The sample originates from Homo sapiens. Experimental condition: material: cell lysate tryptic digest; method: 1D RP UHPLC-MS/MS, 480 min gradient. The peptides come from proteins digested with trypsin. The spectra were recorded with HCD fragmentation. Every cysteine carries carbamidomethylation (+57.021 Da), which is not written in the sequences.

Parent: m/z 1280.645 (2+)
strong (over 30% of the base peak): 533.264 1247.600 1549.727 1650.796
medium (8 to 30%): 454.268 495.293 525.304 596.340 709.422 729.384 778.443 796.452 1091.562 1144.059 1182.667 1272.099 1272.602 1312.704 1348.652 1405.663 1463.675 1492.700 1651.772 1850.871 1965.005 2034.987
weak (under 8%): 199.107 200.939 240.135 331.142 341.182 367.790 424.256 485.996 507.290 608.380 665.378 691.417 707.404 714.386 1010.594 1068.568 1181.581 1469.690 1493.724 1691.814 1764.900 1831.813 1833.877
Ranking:
* TPAALAALSLTGSGTPPTAANYPSSSR at M+1 | 0.90
Molecular formula: C110H179N31O39 | Taxon: Homo sapiens | Measured neutral mass: 2559.275 Da (M+1 peak) | Stretches of unproven order: T1-P2, P16-Y22, P23-R27
Fragment assignments: b2 at 199.107 | internal PAA at 240.135 | b4 at 341.182 | internal PAALA at 424.256 | b5 at 454.268 | internal PAALAA at 495.293 | b6-H2O at 507.290 | b6 at 525.304 | y5 at 533.264 | b7 at 596.340 | b8-H2O at 691.417 | b8 at 709.422 | b9-H2O at 778.443 | b9 at 796.452 | b11 at 1010.594 | y12 at 1247.600 | b15 at 1312.704 | y13 at 1348.652 | y14 at 1405.663 | y15 at 1492.700 | y16 at 1549.727 | y17 at 1650.796 | y19-NH3 at 1833.877 | y19 at 1850.871 | y21 at 2034.987